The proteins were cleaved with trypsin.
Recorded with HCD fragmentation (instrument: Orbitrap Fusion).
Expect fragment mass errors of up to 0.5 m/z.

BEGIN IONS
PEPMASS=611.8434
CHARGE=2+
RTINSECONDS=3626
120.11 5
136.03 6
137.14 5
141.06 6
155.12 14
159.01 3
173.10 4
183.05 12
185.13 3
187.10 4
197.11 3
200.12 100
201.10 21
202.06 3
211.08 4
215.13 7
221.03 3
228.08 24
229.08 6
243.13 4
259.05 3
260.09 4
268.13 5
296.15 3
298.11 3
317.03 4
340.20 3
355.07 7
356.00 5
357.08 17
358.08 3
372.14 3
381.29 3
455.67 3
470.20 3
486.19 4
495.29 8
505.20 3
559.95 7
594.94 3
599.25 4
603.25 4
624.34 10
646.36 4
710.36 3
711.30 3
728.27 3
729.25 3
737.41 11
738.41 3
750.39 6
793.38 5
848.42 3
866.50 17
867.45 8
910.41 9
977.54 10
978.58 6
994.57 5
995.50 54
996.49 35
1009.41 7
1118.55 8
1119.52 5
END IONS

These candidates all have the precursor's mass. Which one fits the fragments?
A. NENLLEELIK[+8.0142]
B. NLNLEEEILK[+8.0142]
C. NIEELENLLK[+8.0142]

C: NIEELENLLK[+8.0142].

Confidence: 0.99
Annotation:
155.12: y1
200.12: a2
211.08: b2-NH3
228.08: b2
268.13: y2
340.20: b3-NH3
357.08: b3
358.08: b3 iso1
381.29: y3
486.19: b4
495.29: y4
599.25: b5
624.34: y5
710.36: b6-H2O
728.27: b6
737.41: y6
738.41: y6 iso1
848.42: y7-H2O
866.50: y7
867.45: y7 iso1
977.54: y8-H2O
978.58: y8-H2O iso1
995.50: y8
996.49: y8 iso1